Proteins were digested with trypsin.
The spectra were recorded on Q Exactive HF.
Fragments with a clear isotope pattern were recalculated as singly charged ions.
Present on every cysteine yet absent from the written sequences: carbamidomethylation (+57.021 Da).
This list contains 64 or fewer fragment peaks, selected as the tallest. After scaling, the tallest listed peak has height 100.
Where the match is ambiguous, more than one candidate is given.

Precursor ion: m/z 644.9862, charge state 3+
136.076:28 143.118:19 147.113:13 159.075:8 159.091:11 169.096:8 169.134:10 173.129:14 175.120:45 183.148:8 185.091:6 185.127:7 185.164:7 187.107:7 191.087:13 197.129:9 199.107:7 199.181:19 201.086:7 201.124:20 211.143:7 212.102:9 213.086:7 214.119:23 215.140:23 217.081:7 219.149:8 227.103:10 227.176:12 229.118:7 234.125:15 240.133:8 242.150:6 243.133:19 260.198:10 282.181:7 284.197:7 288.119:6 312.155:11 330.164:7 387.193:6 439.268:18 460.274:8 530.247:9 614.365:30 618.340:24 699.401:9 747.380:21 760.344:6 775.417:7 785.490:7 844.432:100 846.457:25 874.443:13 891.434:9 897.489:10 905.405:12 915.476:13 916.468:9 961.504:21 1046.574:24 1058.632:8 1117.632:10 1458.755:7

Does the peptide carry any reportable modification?
The answer is no.

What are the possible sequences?
TGEFVDGQALAPEGTWVR (99%)

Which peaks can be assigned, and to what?
159.08 (b2), 159.09 (immonium W), 175.12 (y1), 282.18 (LAP internal), 288.12 (b3), 460.27 (y3), 618.34 (y5), 747.38 (y6), 844.43 (y7), 905.41 (b9), 915.48 (y8), 916.47 (y17 2+)

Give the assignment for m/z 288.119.
m/z 288.119, ion b3, the first 3 residues (TGE), charge 1+.

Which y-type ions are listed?
y1, y3, y5, y6, y7, y8 and y17.

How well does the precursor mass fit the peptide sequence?
m/z (calc) = 644.9865; error = -0.5 ppm.